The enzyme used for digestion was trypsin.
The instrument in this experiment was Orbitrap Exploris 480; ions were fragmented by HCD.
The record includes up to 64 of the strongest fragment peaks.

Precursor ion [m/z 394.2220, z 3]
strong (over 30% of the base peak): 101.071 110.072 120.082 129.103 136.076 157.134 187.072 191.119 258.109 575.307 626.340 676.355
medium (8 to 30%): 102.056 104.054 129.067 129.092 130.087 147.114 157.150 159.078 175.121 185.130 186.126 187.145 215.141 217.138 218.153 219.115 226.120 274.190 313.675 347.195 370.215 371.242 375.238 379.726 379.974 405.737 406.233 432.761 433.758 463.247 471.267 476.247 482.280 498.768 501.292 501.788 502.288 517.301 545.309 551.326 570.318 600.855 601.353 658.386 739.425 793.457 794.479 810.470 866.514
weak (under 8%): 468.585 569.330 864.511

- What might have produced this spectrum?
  {"AIADALGGHTVR": "99%"}

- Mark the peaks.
  immonium H: 110.072
a2+: 157.134
y1+: 175.121
b2+: 185.130
internal ADA: 258.109
y2+: 274.190
y6++: 313.675
y7++: 370.215
y3+: 375.238
y8++: 405.737
y9++: 463.247
y10++: 498.768
y6+: 626.340
y7+: 739.425
y8+: 810.470

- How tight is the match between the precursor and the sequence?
  The theoretical m/z is 394.2193, which gives an error of +6.9 ppm.

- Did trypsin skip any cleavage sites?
  No.